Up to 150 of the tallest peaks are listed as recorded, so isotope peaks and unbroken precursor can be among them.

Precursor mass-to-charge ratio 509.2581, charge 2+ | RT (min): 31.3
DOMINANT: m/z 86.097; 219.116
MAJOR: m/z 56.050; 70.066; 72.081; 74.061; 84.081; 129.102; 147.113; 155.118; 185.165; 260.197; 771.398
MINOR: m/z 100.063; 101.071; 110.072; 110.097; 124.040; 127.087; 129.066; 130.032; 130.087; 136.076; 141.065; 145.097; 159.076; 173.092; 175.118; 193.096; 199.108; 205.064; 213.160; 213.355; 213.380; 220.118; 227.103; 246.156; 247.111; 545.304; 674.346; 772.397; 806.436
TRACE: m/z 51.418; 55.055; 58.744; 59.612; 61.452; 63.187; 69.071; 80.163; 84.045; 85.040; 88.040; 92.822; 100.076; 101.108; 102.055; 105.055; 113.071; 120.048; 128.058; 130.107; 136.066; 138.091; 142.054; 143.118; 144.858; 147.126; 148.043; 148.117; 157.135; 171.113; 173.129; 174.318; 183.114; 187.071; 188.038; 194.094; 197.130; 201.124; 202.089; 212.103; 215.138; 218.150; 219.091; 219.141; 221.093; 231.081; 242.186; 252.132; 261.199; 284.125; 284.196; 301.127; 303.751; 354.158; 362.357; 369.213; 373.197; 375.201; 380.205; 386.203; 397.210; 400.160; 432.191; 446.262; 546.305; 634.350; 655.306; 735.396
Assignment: M[Oxidation]VPEGIEAR 0.90
PTMs: oxidation on M1; Elemental formula: C42H72N12O15S; Calculated mass: 1016.4961 Da; Error: +5.5 ppm; Neutral mass: 1016.502 Da
Assignments: immonium P (70.066) | immonium V (72.081) | immonium E-H2O (84.045) | immonium L/I (86.097) | immonium E (102.055) | a1 (120.048) | y1 (175.118) | b2-CH4SO (183.114) | a2 (219.116) | a2 isotope (220.118) | y2 (246.156) | b2 (247.111) | int. PEG (284.125) | y3 (375.201) | y7^2 (386.203) | int. PEGI (397.210) | y5 (545.304) | y5 isotope (546.305) | y6 (674.346) | y7 (771.398) | y7 isotope (772.397)
Likely also present: IVATGTTSIR [z=2] - b2 (213.160) | b3 (284.196) | y6 (634.350) | y7 (735.396) | y8 (806.436)

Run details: The sample was taken from Fructobacillus tropaeoli. Protease used: trypsin. MS instrument: Q Exactive HF | fragmentation: HCD.